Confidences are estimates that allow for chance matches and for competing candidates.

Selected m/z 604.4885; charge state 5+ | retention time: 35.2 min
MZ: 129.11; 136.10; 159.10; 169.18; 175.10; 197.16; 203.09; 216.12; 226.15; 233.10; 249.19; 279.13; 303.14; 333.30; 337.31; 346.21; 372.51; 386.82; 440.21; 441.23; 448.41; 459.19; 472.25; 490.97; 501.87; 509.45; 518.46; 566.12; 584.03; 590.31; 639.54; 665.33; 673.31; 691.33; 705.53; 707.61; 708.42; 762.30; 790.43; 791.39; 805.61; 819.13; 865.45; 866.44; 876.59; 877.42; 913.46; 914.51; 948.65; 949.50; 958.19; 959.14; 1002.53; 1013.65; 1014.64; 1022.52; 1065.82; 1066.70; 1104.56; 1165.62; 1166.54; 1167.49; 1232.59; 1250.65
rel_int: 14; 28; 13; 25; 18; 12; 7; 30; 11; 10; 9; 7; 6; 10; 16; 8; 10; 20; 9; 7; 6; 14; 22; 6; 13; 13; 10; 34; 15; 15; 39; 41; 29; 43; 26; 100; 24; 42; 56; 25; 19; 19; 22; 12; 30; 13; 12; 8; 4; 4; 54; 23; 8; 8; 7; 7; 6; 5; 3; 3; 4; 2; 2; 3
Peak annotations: 790.43: b7, 958.19: y15^2, 691.33: b6, 762.30: y12^2, 665.33: y5, 876.59: y14^2, 673.31: b6-18, 136.10: imm(Y), 705.53: y11^2, 791.39: b7 isotope, 865.45: y7, 805.61: b14^2, 819.13: y13^2, 175.10: y1, 590.31: b5, 129.11: a1, 459.19: b4, 501.87: y8^2, 866.44: y7 isotope, 333.30: y5^2, 440.21: y3, 1002.53: y8, 346.21: b6^2, 303.14: y2, 1065.82: y17^2, 1165.62: y9, 1250.65: b11-17, 1104.56: b10
Assignment: RQSSMTVVSQYDNLEDYHSLPQHQR (99%)
Modifications: none; Formula: C127H196N40O44S; Precursor mass error: +0.4 ppm; Cleavages seen: 17 of 24; Protein: Rho GTPase-activating protein 32 (Arhgap32, Q811P8); Precursor neutral mass: 3017.406 Da

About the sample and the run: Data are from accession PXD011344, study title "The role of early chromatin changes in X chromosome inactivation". Taxon: Mus musculus. The sample: strain: TX1072 female embryonic stem cell line or derived clone; material: embryonic stem cell nuclear extract; extract: anti-FLAG immunoprecipitation, on-bead digest. The protease here was trypsin. Measured on Orbitrap Fusion (HCD). Fragment masses are of low resolution, good to about 0.5 m/z.